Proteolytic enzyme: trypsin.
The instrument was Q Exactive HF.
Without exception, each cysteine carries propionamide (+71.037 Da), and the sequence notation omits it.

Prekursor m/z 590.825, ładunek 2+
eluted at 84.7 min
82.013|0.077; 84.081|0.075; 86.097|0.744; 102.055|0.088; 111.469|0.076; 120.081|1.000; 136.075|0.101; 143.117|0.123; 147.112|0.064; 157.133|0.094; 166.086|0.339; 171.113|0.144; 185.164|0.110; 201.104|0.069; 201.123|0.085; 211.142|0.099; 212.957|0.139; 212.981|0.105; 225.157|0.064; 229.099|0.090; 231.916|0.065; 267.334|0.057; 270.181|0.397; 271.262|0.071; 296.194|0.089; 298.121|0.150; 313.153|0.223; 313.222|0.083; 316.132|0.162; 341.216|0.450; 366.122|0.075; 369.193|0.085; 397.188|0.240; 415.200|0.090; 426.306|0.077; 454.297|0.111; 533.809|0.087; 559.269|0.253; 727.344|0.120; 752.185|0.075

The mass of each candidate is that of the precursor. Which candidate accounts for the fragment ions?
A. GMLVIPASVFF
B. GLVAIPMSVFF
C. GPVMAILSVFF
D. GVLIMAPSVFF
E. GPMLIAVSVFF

The peptide is GLVAIPMSVFF (B).

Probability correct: 99%
Identified fragments: 86.097 -> Imm-L/I, 120.081 -> Imm-F, 143.117 -> a(2), 166.086 -> y(1), 171.113 -> b(2), 201.104 -> int(PM-CO), 211.142 -> int(IP), 229.099 -> int(PM), 270.181 -> b(3), 298.121 -> int(PMS-H2O), 313.153 -> y(2), 313.222 -> a(4), 316.132 -> int(PMS), 341.216 -> b(4), 415.200 -> int(PMSV), 426.306 -> a(5), 454.297 -> b(5), 727.344 -> y(6)